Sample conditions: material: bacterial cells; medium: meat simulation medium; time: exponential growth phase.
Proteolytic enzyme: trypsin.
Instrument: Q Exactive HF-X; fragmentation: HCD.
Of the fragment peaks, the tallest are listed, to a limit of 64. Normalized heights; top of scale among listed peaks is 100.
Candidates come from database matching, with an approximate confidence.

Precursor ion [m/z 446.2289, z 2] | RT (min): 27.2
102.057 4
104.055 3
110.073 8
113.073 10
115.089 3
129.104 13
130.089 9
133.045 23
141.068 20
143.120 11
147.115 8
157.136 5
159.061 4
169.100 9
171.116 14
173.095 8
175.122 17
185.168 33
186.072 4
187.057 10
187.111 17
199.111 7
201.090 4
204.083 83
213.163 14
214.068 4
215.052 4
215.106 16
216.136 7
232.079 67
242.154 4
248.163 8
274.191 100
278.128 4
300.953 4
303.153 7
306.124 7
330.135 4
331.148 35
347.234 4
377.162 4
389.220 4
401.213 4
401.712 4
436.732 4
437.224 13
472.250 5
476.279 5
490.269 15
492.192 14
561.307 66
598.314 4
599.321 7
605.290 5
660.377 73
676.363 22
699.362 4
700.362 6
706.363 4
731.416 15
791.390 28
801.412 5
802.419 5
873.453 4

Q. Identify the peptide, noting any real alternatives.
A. C[+57.0215]AVATDVR (confidence 0.99)

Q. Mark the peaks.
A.
175.12 y1
274.19 y2
389.22 y3
490.27 y4
561.31 y5
660.38 y6
731.42 y7
232.08 b2
331.15 b3
214.07 b2-H2O
133.05 a1
204.08 a2
303.15 a3
437.22 parent-H2O++
143.12 AV-CO internal
171.12 AV internal
173.10 AT internal
242.15 AVA internal
Another precursor seems to contribute: VDAEEVTK, charge 2, m/z 445.74; its peaks: y1 147.12, b2 215.11, y2 248.16, y3 347.23, y4 476.28, y6 676.36, y7 791.39